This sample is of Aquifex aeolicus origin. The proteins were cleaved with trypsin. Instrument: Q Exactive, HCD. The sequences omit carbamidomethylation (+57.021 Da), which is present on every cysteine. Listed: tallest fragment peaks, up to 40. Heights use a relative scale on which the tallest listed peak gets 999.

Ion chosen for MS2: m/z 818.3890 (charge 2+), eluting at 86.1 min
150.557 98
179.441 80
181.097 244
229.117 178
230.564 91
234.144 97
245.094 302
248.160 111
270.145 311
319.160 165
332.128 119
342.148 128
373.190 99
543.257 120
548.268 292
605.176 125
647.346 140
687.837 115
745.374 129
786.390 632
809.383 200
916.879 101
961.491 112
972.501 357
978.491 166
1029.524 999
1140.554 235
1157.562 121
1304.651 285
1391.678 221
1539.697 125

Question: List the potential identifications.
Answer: M[Oxidation]PSFQGPEVVASAGDK
Reliability: firm

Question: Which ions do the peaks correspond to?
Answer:
ion	m/z
y11	1029.52
p-CH4SO++	786.39
y10	972.50
b2	245.09
y6	548.27
y13	1304.65
b2-CH4SO	181.10
y12-NH3	1140.55
y14	1391.68
p-H2O++	809.38
internal-EV	229.12
y3	319.16
y7	647.35
b5-CH4SO	543.26
b3	332.13
y14-NH3++	687.84

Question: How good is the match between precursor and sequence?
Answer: That is an error of +1.5 ppm, since the calculated m/z is 818.3878.

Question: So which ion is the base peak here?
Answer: The annotation at m/z 1029.524 is y11, which stands for the last 11 residues (GPEVVASAGDK), charge 1+.